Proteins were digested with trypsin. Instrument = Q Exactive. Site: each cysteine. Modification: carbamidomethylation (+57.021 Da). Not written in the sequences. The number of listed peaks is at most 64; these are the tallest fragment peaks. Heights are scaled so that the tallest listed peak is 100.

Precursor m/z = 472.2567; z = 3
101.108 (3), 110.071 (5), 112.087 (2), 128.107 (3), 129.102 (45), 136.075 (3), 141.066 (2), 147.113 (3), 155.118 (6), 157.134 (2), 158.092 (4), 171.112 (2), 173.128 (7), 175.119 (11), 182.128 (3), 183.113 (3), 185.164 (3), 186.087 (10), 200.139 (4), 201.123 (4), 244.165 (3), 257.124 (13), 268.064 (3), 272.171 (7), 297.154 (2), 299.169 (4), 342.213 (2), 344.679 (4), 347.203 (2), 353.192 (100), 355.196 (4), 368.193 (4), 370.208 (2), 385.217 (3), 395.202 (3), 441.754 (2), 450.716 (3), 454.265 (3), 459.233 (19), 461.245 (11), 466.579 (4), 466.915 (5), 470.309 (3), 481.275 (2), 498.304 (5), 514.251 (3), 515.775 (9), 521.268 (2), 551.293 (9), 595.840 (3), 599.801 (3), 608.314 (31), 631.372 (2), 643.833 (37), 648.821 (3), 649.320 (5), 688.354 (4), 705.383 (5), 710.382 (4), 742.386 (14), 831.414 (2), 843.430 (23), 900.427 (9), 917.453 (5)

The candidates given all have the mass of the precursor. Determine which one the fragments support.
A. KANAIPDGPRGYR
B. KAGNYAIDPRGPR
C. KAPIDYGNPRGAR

KANAIPDGPRGYR, labeled A. Matched b and y ions by option: 14 for A, 5 for B and 5 for C.

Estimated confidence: 0.99
Annotated peaks: 101.108 is a1, 112.087 is imm. R-NH3, 136.075 is imm. Y, 158.092 is y1-NH3, 175.119 is y1, 182.128 is b2-H2O, 183.113 is b2-NH3, 186.087 is int(AN), 200.139 is b2, 257.124 is int(ANA), 297.154 is b3-NH3, 299.169 is int(NAI), 344.679 is y6-NH3(2+), 353.192 is y6(2+), 368.193 is b4-NH3, 370.208 is int(ANAI), 385.217 is b4, 395.202 is y3, 450.716 is y8-NH3(2+), 459.233 is y8(2+), 466.579 is p-NH3(3+), 466.915 is p-NH3(3+) M+1, 470.309 is a5, 481.275 is b5-NH3, 498.304 is b5, 515.775 is y9(2+), 551.293 is y10(2+), 599.801 is y11-NH3(2+), 608.314 is y11(2+), 643.833 is y12(2+), 688.354 is y6-NH3, 705.383 is y6, 710.382 is b7, 900.427 is y8-NH3, 917.453 is y8